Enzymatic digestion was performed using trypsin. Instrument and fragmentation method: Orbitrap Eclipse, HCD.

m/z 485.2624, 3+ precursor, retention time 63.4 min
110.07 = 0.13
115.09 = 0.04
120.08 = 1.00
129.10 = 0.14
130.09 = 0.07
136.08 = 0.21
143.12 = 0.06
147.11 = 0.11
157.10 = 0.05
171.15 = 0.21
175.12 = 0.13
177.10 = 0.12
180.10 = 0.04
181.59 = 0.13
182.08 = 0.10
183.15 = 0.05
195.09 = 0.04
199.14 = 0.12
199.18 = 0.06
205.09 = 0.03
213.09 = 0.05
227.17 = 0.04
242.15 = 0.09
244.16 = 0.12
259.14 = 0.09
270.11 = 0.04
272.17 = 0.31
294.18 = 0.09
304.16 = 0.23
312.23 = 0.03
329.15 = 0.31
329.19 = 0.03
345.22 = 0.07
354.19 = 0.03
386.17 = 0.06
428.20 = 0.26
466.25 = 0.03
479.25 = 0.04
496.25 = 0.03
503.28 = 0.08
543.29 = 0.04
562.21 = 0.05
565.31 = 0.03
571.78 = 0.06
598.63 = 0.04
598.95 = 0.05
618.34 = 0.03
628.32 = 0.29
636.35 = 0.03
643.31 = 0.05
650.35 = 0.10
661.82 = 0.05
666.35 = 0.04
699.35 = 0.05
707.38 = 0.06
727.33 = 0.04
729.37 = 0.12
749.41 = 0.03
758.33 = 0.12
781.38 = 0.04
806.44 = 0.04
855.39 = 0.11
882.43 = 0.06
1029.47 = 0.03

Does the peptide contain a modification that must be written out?
Yes. To report: oxidation on M5.

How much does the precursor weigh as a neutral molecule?
1452.765 Da, which is the difference m/z − 1.00728 multiplied by 3.

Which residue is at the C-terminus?
Lysine (K).

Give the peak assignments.
147.11 = y1 +K | 244.16 = y2 +P | 496.25 = y4 +DH | 666.35 = y6 +GI | 781.38 = y7 +D | 882.43 = y8 +T | 1029.47 = y9 +M(ox) | 571.78 = y10²⁺ +L | 628.32 = y11²⁺ +L | 199.14 = b2 +VV | 312.23 = b3 +L | 129.10 = y1-H2O | 130.09 = y1-NH3 | 171.15 = a2 | 110.07 = H immonium

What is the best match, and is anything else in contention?
VVLLM(ox)TDGIDHPK
Posterior probability: 0.99

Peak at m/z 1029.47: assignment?
m/z 1029.47 is y9: the last 9 residues (MTDGIDHPK), charge 1+.

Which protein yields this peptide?
Collagen alpha-1(XXVIII) chain (COL28A1, Q2UY09), residues 155 to 167.

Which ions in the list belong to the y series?
y1, y2, y4, y6, y7, y8, y9, y10 and y11.

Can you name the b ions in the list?
b2 and b3.